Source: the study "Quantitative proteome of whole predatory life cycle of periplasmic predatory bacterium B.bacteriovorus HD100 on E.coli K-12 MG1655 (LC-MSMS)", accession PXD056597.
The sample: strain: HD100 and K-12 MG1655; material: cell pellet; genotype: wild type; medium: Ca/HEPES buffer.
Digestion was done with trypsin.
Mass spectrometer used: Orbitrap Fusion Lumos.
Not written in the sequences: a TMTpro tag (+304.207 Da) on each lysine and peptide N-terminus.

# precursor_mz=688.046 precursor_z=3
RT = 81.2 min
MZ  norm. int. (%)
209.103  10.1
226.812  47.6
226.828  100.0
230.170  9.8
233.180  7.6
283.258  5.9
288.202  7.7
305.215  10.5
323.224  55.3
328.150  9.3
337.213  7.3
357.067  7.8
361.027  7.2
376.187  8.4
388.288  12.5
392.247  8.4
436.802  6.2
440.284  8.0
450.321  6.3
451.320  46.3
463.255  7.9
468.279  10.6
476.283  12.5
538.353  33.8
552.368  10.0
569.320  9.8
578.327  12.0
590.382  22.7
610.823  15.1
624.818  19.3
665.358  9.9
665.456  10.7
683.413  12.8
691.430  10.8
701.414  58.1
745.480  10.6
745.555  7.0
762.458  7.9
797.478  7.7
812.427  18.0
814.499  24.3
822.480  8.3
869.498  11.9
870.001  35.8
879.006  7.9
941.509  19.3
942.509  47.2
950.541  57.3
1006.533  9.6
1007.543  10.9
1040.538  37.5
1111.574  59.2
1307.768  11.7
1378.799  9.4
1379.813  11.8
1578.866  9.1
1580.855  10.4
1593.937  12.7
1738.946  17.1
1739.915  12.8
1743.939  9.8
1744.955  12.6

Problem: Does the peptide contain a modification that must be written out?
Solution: None to report.

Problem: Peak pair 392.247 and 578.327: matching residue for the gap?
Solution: That is a gap of 186.080, so it matches tryptophan (W) (residue mass 186.079).

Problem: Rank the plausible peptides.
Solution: SWSFLDAHIYSK - 99%

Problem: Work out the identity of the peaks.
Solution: 305.22 = whole tag, 376.19 = internal-FLD, 392.25 = b1, 451.32 = y1, 476.28 = y5++, 538.35 = y2, 569.32 = y7++, 578.33 = b2, 624.82 = b8++, 665.36 = b3, 701.41 = y3, 797.48 = y4-NH3, 812.43 = b4, 814.50 = y4, 1040.54 = b6, 1111.57 = b7

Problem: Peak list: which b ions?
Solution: b1, b2, b3, b4, b6, b7 and b8.

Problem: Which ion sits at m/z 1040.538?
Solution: The annotation at m/z 1040.538 is b6, which stands for the first 6 residues (SWSFLD), charge 1+.

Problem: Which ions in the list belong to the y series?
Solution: y1, y2, y3, y4, y5 and y7.

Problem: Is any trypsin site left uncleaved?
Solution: Zero missed sites.